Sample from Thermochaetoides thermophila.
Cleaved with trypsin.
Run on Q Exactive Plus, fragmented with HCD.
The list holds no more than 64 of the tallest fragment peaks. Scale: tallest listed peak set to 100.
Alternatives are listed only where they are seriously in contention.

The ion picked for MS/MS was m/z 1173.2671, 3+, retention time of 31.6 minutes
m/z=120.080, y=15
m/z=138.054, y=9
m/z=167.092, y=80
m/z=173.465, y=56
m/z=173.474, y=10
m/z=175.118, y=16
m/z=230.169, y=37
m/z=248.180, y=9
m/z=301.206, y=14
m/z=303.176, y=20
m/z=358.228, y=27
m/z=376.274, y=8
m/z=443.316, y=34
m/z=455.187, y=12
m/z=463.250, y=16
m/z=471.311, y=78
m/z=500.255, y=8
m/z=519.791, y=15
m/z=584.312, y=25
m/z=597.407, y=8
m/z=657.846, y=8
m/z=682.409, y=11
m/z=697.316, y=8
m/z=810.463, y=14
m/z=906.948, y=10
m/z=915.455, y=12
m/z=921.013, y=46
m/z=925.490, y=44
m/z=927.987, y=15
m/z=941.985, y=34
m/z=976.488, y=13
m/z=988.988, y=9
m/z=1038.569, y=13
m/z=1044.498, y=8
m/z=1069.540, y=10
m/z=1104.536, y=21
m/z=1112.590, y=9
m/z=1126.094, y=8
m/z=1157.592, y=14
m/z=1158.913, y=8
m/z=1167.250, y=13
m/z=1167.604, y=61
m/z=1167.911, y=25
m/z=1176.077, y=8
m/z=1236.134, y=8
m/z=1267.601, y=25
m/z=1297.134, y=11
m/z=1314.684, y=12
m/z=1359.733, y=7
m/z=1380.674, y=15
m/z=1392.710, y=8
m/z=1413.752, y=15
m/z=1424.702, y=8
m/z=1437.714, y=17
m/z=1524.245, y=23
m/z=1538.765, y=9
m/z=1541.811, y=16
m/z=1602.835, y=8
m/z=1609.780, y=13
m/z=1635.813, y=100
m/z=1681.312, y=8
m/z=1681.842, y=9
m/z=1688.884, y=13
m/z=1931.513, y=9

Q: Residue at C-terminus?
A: Arginine, R.

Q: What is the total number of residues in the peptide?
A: Residues: 30.

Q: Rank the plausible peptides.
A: [TMT6plex]-AGLPNQDLEFVQFH[Carbamidomethyl]PTGIYGAGC[Carbamidomethyl]LITEGAR (90%)

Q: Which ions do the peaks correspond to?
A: y16 at 1635.813 | b3 at 471.311 | b9 at 1167.604 | b7 at 925.490 | cleaved tag at 230.169 | b14^2+ at 941.985 | a3 at 443.316 | b2 at 358.228 | y12 at 1267.601 | y27^2+ at 1524.245 | y11 at 1104.536 | y3 at 303.176 | y14 at 1437.714 | b12 at 1541.811 | y1 at 175.118 | y13 at 1380.674 | b11 at 1413.752 | immonium F at 120.080 | b6 at 810.463 | b1 at 301.206 | prec-18^3+ at 1167.250 | b8 at 1038.569 | b13 at 1688.884 | y9 at 976.488 | b10 at 1314.684 | int PNQD at 455.187 | y17^2+ at 915.455 | y23^2+ at 1297.134 | b5 at 682.409 | b17^2+ at 1069.540 | y17-17^2+ at 906.948 | y18^2+ at 988.988 | y15 at 1538.765 | y19-17^2+ at 1044.498 | b18^2+ at 1126.094 | y21^2+ at 1176.077 | b20^2+ at 1236.134 | int PNQDLE at 697.316